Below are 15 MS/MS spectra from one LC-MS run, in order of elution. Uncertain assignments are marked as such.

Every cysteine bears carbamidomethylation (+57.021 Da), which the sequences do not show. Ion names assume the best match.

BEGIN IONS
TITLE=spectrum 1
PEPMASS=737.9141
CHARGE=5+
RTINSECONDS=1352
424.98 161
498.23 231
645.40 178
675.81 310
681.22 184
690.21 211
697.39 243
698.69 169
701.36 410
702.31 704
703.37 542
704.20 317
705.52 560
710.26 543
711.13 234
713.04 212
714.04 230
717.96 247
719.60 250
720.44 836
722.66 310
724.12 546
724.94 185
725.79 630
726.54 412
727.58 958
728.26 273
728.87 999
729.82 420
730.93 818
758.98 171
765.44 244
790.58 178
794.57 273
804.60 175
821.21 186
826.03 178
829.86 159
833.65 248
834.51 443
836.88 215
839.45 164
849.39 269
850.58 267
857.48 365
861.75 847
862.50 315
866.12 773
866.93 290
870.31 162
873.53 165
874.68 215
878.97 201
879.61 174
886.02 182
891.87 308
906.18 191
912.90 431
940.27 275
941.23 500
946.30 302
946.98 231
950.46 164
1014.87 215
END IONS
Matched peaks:
* 498.23 = y4
* 645.40 = y5
* 690.21 = b6
* 702.31 = y6
* 724.12 = y21(3+)
* 849.39 = y7
* 891.87 = y27(3+)
* 946.30 = b29(3+) or b19-18(2+)
* 950.46 = y8
Best hit: SHQSSYGQHGSGSSQSSGYGQHGSSSGQTFGFGQ[+0.9840]HR as its M+1 isotope - 0.80

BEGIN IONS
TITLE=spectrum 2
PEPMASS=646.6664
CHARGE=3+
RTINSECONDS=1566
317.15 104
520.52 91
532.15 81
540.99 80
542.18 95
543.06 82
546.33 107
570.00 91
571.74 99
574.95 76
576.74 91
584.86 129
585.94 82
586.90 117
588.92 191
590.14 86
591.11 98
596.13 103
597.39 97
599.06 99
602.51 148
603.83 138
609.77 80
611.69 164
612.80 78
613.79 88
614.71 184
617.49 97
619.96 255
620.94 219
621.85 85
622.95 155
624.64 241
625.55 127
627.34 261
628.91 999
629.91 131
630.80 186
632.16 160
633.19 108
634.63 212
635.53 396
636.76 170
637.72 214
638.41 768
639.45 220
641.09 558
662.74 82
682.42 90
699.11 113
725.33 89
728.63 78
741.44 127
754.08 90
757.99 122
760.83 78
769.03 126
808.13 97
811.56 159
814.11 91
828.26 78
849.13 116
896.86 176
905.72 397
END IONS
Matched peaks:
* 317.15 = y3
* 542.18 = b5
* 628.91 = b11(2+)
* 682.42 = y6
* 699.11 = y12(2+)
* 754.08 = b13(2+)
* 811.56 = b14(2+)
* 849.13 = y15(2+)
* 905.72 = y16(2+)
Best hit: KLANDVKENEDHLN[+0.9840]GLK - 0.95
Elemental formula: C82H136N24O30

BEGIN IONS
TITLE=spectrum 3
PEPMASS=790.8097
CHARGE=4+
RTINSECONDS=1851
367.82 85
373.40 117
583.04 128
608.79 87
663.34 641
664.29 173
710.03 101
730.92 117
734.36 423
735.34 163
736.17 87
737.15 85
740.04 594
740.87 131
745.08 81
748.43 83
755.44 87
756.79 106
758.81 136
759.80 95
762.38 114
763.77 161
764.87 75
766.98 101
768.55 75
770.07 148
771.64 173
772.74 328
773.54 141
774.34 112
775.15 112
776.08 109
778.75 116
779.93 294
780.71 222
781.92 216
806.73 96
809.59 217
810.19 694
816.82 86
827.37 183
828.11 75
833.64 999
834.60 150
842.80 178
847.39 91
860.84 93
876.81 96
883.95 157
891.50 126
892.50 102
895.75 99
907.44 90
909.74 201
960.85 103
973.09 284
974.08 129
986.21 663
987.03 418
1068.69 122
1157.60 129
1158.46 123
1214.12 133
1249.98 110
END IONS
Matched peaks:
* 367.82 = y7(2+)
* 608.79 = y12(2+)
* 663.34 = y6
* 664.29 = y6 isotope
* 734.36 = y7
* 735.34 = y7 isotope
* 762.38 = b13(2+)
* 833.64 = b22(3+) or b14-18(2+)
* 847.39 = y8
* 883.95 = b15-18(2+) or y16-18(2+)
* 973.09 = b16(2+)
* 1157.60 = b20(2+)
* 1214.12 = b21(2+)
Best hit: HSCGDGFCSRPN[+0.9840]M[+15.9949]CTCPSGQIAPSCGSR - 0.45; alternatively HSCGDGFCSR[+0.9840]PNM[+15.9949]CTCPSGQIAPSCGSR - 0.20
The fragments leave the site open.

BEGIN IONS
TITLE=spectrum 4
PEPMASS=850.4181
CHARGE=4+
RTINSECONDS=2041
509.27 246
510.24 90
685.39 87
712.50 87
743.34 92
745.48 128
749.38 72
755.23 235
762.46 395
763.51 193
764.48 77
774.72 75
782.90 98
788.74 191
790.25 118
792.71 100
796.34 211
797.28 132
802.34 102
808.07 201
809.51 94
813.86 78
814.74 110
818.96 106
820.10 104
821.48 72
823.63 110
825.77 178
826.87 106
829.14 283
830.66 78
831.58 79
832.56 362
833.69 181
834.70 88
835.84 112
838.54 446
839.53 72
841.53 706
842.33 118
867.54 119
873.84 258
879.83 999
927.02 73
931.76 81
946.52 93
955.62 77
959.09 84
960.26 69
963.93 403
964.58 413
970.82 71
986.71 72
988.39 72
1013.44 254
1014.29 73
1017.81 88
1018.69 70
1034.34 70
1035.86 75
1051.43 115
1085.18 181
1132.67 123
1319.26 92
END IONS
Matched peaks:
* 509.27 = y4
* 510.24 = y4 isotope
* 745.48 = y7-17
* 762.46 = y7
* 763.51 = y7 isotope
* 831.58 = y8-18
* 838.54 = b16(2+)
* 879.83 = b26(3+)
* 931.76 = b18(2+)
* 963.93 = y19(2+)
* 964.58 = b29(3+)
* 1013.44 = b30(3+)
* 1017.81 = b20(2+)
* 1034.34 = y10
* 1051.43 = b31(3+)
* 1085.18 = b32(3+)
* 1132.67 = b22(2+)
* 1319.26 = b26(2+)
Best hit: TRAPGLSSQ[+0.9840]HPKPDTTVSGDTETGQSPGVFNTK - 0.45; alternatively TRAPGLSSQHPKPDTTVSGDTETGQSPGVFNTK as its M+1 isotope - 0.10

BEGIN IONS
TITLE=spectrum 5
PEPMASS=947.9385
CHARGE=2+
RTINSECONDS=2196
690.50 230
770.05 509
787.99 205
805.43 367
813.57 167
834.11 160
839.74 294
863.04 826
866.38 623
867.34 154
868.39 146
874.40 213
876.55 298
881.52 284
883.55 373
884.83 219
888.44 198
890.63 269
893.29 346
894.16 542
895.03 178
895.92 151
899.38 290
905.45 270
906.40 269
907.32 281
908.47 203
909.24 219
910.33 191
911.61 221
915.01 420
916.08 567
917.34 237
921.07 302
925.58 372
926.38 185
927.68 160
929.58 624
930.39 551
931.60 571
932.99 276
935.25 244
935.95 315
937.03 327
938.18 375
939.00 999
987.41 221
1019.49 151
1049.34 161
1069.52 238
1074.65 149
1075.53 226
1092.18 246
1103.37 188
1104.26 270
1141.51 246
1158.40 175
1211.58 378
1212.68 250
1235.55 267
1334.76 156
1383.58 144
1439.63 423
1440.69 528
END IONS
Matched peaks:
* 690.50 = y6
* 770.05 = y14(2+)
* 805.43 = y15(2+)
* 863.04 = y16(2+)
* 876.55 = b9
* 888.44 = y8-17
* 905.45 = y8
* 939.00 = parent-18(2+)
* 1019.49 = y9
* 1235.55 = y11
* 1439.63 = y13
Best hit: AVN[+0.9840]AVGM[+15.9949]SENSQESDVIK - 0.95
Elemental formula: C76H127N21O33S | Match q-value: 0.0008

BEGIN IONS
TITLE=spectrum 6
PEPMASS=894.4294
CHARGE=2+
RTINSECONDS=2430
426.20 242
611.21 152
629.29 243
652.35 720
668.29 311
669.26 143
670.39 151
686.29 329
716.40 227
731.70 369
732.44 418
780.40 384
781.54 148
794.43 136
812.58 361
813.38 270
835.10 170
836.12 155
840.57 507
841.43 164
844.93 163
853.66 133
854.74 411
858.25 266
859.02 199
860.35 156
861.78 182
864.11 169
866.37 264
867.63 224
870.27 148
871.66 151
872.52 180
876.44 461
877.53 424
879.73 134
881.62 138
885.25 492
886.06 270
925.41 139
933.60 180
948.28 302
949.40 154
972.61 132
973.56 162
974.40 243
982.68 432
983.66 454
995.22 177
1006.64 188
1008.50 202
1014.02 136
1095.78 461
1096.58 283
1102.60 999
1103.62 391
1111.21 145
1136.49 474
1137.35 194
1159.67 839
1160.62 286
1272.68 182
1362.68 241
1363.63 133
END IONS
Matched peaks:
* 426.20 = y4
* 611.21 = b6-18
* 629.29 = b6
* 652.35 = y6
* 668.29 = b7-18
* 686.29 = b7
* 780.40 = y8
* 781.54 = y8 isotope
* 885.25 = parent-18(2+)
* 1008.50 = b11
* 1102.60 = y12
* 1103.62 = y12 isotope
* 1136.49 = b13
* 1137.35 = b13 isotope
* 1159.67 = y13
* 1160.62 = y13 isotope
* 1272.68 = y14
* 1362.68 = b15
* 1363.63 = b15 isotope
Best hit: AGQ[+0.9840]EELGPGPAGAPEPGPR - 0.85
Elemental formula: C76H118N22O28 | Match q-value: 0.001

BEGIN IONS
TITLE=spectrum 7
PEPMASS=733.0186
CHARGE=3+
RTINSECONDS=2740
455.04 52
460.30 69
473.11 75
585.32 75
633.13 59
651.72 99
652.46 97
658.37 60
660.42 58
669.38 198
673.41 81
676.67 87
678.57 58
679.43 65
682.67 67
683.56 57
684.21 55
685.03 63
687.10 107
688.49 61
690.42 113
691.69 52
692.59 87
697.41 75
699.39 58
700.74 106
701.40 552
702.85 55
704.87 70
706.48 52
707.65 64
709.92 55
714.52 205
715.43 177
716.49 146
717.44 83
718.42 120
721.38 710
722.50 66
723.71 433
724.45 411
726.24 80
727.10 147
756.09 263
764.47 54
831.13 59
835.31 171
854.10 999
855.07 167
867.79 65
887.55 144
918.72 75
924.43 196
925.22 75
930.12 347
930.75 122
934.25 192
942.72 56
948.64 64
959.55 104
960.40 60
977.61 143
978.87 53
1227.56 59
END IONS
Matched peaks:
* 473.11 = b4-18
* 585.32 = y5
* 687.10 = b6
* 718.42 = y13-18(2+)
* 726.24 = b7-18
* 756.09 = y14(2+)
* 835.31 = y7
* 854.10 = y16(2+)
* 924.43 = a9
* 934.25 = y17(2+) or b9-18
* 948.64 = y8
* 977.61 = y18(2+)
Best hit: ENSCPVGAHIAILSYN[+0.9840]SHAR - 0.85
Elemental formula: C93H145N29O31S | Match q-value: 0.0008

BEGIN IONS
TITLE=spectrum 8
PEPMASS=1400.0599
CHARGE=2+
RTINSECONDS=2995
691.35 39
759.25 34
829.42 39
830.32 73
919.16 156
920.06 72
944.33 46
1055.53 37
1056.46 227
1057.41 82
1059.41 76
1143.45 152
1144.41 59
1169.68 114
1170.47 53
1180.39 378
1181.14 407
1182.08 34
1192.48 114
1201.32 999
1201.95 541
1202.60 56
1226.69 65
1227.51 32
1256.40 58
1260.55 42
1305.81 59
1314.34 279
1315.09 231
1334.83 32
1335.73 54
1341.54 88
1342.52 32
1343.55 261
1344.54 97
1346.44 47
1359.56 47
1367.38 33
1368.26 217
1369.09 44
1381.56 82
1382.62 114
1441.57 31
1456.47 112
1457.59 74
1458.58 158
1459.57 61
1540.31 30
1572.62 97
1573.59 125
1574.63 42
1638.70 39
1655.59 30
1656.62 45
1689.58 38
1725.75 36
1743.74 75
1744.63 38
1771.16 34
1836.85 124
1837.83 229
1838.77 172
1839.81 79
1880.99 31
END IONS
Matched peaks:
* 691.35 = b7
* 759.25 = y5
* 830.32 = y6
* 1056.46 = y8
* 1057.41 = y8 isotope
* 1143.45 = y9
* 1144.41 = y9 isotope
* 1192.48 = y21-18(2+)
* 1201.32 = y21(2+)
* 1256.40 = y10
* 1341.54 = b13
* 1342.52 = b13 isotope
* 1343.55 = y11
* 1344.54 = y11 isotope
* 1441.57 = y12-17
* 1456.47 = b14
* 1457.59 = b14 isotope
* 1458.58 = y12
* 1459.57 = y12 isotope
* 1573.59 = y13
* 1574.63 = y13 isotope
* 1638.70 = b16-18
* 1656.62 = b16
* 1725.75 = b17-18
* 1743.74 = b17
* 1744.63 = b17 isotope
Best hit: GNPEPPVSGEM[+15.9949]DDN[+0.9840]SLSPEACYECK - 0.80

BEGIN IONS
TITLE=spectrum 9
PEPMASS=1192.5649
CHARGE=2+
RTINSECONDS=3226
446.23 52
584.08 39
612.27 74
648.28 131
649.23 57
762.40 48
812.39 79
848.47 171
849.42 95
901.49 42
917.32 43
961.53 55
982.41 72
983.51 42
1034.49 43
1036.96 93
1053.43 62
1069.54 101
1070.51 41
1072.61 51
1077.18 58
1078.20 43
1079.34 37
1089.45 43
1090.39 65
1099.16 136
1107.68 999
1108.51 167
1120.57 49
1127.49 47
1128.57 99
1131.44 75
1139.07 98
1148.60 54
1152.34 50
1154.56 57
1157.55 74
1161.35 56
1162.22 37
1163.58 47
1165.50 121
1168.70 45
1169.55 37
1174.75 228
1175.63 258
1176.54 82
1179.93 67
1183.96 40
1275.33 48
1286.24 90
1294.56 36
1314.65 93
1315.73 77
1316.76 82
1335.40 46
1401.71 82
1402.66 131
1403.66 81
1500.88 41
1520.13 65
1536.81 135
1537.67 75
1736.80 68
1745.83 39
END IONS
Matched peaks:
* 446.23 = y4
* 648.28 = y6
* 649.23 = y6 isotope
* 848.47 = y8
* 961.53 = y9
* 982.41 = b9
* 983.51 = b9 isotope
* 1069.54 = b10
* 1070.51 = b10 isotope
* 1072.61 = y10-18
* 1107.68 = y20(2+)
* 1148.60 = b11-18
* 1294.56 = b12
* 1402.66 = y13
* 1403.66 = y13 isotope
* 1536.81 = b14
* 1537.67 = b14 isotope
* 1736.80 = b16
* 1745.83 = y16
Best hit: VAPQQDDLDSPQQ[+0.9840]ISISN[+0.9840]AEAR - 0.40; alternatively VAPQQDDLDSPQ[+0.9840]QISISN[+0.9840]AEAR - 0.35
The fragments leave the site open.

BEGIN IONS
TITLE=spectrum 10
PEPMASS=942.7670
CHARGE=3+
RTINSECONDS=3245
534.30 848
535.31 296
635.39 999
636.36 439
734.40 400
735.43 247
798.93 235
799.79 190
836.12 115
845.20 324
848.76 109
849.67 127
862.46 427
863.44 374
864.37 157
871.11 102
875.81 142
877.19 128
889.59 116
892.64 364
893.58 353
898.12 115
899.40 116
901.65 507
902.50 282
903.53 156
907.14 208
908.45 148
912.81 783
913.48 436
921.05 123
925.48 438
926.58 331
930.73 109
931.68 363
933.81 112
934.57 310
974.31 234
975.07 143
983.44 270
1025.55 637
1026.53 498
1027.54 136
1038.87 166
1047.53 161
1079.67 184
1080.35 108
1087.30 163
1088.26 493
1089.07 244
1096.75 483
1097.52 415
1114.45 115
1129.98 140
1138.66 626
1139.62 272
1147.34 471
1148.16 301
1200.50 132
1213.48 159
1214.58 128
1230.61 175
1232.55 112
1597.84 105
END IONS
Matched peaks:
* 534.30 = y4
* 535.31 = y4 isotope
* 635.39 = y5
* 636.36 = y5 isotope
* 734.40 = y6
* 735.43 = y6 isotope
* 798.93 = y13(2+)
* 845.20 = b15(2+)
* 848.76 = y14(2+)
* 862.46 = y7
* 901.65 = b16(2+)
* 921.05 = y15-18(2+)
* 1025.55 = y8
* 1026.53 = y8 isotope
* 1079.67 = y18(2+)
* 1096.75 = b19(2+)
* 1114.45 = b10-17
* 1138.66 = y9
* 1139.62 = y9 isotope
* 1147.34 = b20(2+)
* 1213.48 = b11-17
* 1214.58 = b11-17 isotope
* 1230.61 = b11
Best hit: QATAHCPN[+0.9840]SYVNN[+0.9840]NDIYQVTPVYR - 0.25; alternatively QATAHCPN[+0.9840]SYVNNN[+0.9840]DIYQVTPVYR - 0.20; alternatively QATAHCPN[+0.9840]SYVN[+0.9840]NNDIYQVTPVYR - 0.15
The fragments leave the site open.

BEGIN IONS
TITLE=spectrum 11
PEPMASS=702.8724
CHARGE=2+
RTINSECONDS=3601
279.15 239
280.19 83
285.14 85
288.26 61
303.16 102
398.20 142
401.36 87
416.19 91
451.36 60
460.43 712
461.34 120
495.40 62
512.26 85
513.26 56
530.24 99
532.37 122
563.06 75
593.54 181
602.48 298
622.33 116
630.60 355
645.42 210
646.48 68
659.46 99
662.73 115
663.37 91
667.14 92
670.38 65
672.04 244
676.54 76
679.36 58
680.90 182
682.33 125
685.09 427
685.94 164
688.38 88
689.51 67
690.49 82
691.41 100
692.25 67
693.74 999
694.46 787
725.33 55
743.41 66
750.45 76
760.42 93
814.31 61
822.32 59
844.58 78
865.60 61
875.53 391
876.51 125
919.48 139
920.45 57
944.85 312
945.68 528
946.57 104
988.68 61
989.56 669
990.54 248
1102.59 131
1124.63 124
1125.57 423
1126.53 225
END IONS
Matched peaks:
* 398.20 = y3-18
* 401.36 = b4
* 416.19 = y3
* 512.26 = b5-18
* 530.24 = b5
* 676.54 = y5
* 693.74 = parent-18(2+)
* 875.53 = y7
* 876.51 = y7 isotope
* 989.56 = b9
* 990.54 = b9 isotope
Best hit: LSSLEAQLM[+15.9949]QIR - 0.90
Elemental formula: C59H105N17O20S | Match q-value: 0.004

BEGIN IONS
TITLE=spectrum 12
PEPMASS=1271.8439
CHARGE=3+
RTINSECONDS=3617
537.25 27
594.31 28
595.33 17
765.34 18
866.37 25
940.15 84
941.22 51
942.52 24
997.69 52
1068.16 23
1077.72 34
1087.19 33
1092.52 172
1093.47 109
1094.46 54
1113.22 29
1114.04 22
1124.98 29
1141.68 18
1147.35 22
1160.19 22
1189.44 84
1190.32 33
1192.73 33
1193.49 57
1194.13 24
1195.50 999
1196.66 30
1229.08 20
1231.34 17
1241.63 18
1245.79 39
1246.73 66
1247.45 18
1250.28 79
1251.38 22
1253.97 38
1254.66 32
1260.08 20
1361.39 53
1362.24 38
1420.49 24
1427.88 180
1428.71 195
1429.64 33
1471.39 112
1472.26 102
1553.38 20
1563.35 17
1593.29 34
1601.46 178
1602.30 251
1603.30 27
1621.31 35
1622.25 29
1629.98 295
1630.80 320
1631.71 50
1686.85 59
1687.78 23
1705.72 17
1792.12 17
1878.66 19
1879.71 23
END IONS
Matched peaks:
* 537.25 = b5-18
* 594.31 = b6-18
* 940.15 = y16(2+)
* 942.52 = b9-17
* 1087.19 = y28(3+)
* 1124.98 = y29(3+)
* 1189.44 = y31-18(3+)
* 1193.49 = y20(2+)
* 1195.50 = y31(3+)
* 1250.28 = y21(2+)
* 1427.88 = y24(2+)
* 1428.71 = b13
* 1429.64 = b13 isotope
* 1471.39 = y25(2+)
* 1601.46 = y27(2+)
* 1629.98 = y28(2+)
* 1686.85 = y29(2+)
Best hit: ETPNLGPYSPCVLCACN[+0.9840]GHSETCDPETGVCN[+0.9840]CR - 0.45; alternatively ETPNLGPYSPCVLCACN[+0.9840]GHSETCDPETGVCNCR as its M+1 isotope - 0.40
The 1 Da shift has two readings: isotope or deamidation.

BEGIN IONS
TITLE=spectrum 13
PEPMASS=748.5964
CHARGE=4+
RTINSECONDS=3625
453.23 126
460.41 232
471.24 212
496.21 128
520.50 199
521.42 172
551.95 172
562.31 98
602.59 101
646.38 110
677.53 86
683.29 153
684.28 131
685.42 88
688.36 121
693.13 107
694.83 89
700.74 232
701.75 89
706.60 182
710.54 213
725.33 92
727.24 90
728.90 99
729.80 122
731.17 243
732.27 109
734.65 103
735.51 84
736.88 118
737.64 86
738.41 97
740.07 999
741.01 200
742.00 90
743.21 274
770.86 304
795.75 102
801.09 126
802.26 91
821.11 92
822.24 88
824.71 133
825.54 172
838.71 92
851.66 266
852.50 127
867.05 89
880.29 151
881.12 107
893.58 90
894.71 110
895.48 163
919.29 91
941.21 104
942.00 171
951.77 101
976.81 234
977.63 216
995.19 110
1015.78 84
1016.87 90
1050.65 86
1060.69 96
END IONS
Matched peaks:
* 683.29 = b5
* 801.09 = y13(2+)
* 851.66 = y14(2+)
* 867.05 = b14(2+)
* 893.58 = b7
Best hit: YKVEYPIM[+15.9949]YSTDPENGHIFN[+0.9840]CIQR - 0.35; alternatively YKVEYPIM[+15.9949]YSTDPEN[+0.9840]GHIFNCIQR - 0.30; alternatively YKVEYPIM[+15.9949]YSTDPENGHIFNCIQ[+0.9840]R - 0.25
The fragments leave the site open.

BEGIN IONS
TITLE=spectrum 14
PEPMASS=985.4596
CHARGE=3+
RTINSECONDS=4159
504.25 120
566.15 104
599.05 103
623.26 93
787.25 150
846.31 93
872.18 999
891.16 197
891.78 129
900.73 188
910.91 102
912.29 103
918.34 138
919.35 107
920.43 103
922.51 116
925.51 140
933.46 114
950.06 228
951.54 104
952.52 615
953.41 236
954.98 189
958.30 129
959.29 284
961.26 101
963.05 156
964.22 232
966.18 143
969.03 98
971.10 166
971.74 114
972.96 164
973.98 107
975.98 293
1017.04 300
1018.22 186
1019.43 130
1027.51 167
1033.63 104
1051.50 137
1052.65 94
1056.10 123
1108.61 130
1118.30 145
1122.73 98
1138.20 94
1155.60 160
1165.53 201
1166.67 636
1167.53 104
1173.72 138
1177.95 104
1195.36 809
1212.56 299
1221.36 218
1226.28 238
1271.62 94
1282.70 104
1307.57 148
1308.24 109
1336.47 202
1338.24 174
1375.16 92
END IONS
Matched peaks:
* 504.25 = y4
* 566.15 = b6
* 623.26 = b7
* 872.18 = y15(2+)
* 900.73 = y16(2+)
* 910.91 = b19(2+)
* 1027.51 = b11
* 1118.30 = y20(2+)
* 1155.60 = b12
* 1166.67 = y21(2+)
* 1195.36 = y22(2+)
* 1212.56 = b13
* 1226.28 = b24(2+)
* 1282.70 = b25(2+)
* 1307.57 = y24(2+)
* 1336.47 = y25(2+)
Best hit: GPEGPQGPP[+15.9949]GHQGPP[+15.9949]GPDECEILDIIMK - 0.35

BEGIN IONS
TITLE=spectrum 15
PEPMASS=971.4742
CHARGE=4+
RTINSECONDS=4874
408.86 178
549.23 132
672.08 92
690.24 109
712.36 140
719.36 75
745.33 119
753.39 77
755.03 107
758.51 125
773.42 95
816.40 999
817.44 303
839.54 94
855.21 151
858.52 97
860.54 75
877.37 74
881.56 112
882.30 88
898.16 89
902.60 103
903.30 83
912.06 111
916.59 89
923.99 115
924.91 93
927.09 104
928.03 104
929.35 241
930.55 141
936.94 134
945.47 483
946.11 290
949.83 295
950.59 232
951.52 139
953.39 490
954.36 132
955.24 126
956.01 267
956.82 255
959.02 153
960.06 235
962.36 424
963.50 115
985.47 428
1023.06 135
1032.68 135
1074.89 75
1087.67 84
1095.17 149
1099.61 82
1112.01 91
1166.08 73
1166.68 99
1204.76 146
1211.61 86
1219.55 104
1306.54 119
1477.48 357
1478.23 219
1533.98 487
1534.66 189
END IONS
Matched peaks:
* 408.86 = y8(2+)
* 549.23 = y5
* 719.36 = y7
* 816.40 = y8
* 817.44 = y8 isotope
* 912.06 = b17(2+)
* 929.35 = y9
* 930.55 = y9 isotope
* 1087.67 = y19(2+) or b10
* 1204.76 = b22(2+)
* 1533.98 = b27(2+)
Best hit: ILCPGGEGFRPN[+0.9840]PITVILEDIDECQELPGLCQGGK - 0.35; alternatively ILCPGGEGFRPNPITVILEDIDECQELPGLCQGGK as its M+1 isotope - 0.30; alternatively ILCPGGEGFRPNPITVILEDIDECQ[+0.9840]ELPGLCQGGK - 0.05

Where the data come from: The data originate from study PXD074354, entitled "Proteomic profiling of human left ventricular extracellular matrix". The analysed material came from Homo sapiens. Decellularized human left ventricular extracellular matrix, used as a scaffold for recellularized engineered heart tissues in cardiotoxicity testing, was profiled by proteomics to characterize its composition. Pooled matrix samples were extracted into guanidine-soluble and guanidine-insoluble fractions and analysed by LC-MS/MS. Sample details: material: decellularized left ventricular extracellular matrix (pooled). Protease: trypsin. Spectra were recorded on LTQ Orbitrap using CID fragmentation. Expect fragment mass errors of up to 0.5 m/z.